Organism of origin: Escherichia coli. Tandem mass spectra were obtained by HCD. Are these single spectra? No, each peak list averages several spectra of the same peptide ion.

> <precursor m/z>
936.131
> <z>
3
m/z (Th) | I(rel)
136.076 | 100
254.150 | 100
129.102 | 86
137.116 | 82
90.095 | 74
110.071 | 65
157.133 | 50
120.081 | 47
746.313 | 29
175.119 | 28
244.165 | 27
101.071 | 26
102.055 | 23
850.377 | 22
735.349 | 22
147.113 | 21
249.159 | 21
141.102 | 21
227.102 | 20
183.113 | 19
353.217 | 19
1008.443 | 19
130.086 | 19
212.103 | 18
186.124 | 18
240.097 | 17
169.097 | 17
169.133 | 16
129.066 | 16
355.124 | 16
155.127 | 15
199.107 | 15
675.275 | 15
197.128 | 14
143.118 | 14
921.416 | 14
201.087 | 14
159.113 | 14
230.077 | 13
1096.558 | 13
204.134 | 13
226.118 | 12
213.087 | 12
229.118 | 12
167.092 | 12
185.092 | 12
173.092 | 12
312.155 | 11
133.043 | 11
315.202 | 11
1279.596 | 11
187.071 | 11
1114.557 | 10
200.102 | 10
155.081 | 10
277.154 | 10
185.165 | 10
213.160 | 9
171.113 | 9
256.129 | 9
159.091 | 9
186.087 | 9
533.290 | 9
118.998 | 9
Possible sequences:
1) ALSVPC(+57.02)SDSKAIAQVGTISAN(+0.98)SDETVGK | strong
Modified residues: carbamidomethylation on C6 and deamidation on N21; Bond coverage: 8 of 27; Protein: Chaperonin GroEL (groEL, P0A6F5); Species: Escherichia coli; Order taken from the database: A1-V15, G16-I18, S22-D23, E24-V26
Peak identities: b3-18 (254.15), y1-18 (129.10), a2 (157.13), a3 (244.17), immonium Q (101.07), immonium E (102.06), y8 (850.38), y7 (735.35), y1 (147.11), b4-18 (353.22), y10 (1008.44), y1-17 (130.09), y2-18 (186.12), internal PC(+57.02)SDSK (675.28), y9 (921.42), y2 (204.13), immonium C(cam) (133.04), y13 (1279.60), y5 (533.29)